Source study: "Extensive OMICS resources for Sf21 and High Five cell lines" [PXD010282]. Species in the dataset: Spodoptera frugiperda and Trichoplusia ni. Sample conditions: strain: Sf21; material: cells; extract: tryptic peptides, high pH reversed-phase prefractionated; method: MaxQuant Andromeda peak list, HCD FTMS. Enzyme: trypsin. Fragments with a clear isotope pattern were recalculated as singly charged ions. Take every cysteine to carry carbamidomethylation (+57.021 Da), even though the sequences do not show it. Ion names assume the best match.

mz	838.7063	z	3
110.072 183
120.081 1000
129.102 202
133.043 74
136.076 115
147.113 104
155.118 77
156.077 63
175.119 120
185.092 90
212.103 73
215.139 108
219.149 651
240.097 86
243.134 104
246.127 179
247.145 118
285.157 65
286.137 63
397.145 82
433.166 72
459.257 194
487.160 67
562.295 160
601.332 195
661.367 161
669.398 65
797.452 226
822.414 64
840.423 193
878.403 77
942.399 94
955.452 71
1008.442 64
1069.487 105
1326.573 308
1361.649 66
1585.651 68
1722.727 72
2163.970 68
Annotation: none made
ID: no reliable match